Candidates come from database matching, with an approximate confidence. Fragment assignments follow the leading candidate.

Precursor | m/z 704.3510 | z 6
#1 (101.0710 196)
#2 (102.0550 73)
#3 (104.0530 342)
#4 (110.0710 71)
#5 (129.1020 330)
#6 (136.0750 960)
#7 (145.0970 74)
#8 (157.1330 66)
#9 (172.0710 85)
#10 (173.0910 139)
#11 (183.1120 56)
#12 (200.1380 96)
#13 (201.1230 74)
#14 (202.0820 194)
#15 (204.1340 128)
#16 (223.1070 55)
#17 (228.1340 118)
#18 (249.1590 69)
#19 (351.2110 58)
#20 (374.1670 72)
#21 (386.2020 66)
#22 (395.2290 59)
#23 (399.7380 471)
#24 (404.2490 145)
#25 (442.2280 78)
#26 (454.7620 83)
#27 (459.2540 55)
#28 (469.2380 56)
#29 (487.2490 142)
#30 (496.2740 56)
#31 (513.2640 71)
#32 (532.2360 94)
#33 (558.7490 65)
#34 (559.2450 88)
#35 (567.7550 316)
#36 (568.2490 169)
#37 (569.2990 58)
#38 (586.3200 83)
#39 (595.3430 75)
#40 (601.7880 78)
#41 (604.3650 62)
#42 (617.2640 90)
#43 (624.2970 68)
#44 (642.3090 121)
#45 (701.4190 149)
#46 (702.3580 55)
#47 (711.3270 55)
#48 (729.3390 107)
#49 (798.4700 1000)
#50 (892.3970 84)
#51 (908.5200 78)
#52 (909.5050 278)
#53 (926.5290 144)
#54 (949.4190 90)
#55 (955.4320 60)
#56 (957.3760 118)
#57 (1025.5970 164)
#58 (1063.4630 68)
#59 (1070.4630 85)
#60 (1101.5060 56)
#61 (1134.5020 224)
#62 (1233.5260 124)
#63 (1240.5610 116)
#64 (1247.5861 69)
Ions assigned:
y2 +GK 204.13
y4 +TV 404.25
y6 +TV 604.37
y7 +P 701.42
y7++ 351.21
y8 +P 798.47
y8++ 399.74
y9 +Q 926.53
y10 +V 1025.60
b4 442.23
b5 +A 513.26
b6 +E 642.31
b7 +S 729.34
b8 +Y 892.40
b9 +G 949.42
b10 +N 1063.46
b10++ 532.24
b11 +A 1134.50
b11++ 567.76
b12 +I 1247.59
b12++ 624.30
b20++ 1101.51
b22++ +YD 1240.56
y1-H2O 129.10
y9-H2O 908.52
y9-NH3 909.51
y9-H2O++ 454.76
b7-H2O 711.33
b11-H2O++ 558.75
b11-NH3++ 559.25
internal-TA-CO 145.10
internal-GN 172.07
internal-TA 173.09
internal-VT-H2O 183.11
internal-NI-CO 200.14
internal-VT 201.12
internal-SN 202.08
internal-NI 228.13
internal-TASN 374.17
internal-ASNI 386.20
internal-PPTV 395.23
internal-PPTVT 496.27
internal-PPTVTV 595.34
Imm-Q 101.07
Imm-E 102.06
Imm-M 104.05
Imm-H 110.07
Imm-Y 136.08
Peptide matches:
#1 KPTDAESYGNAIYIANHQNNYDMVTASNIVQPPTVTVGK: very likely
Precursor mass error: +3.3 ppm; Explained intensity: 85%; Residues whose order the peaks leave open: K1-D4, Y13-N20, Y21-D22, M23-I29, T34-V35, T36-V37, G38-K39

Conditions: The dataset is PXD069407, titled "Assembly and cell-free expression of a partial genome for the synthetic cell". Conditions of this sample: material: cell-free expression reaction (PURE system); time: 16 h at 37 °C; extract: tryptic digest. The protease here was trypsin. Data acquired on Q Exactive.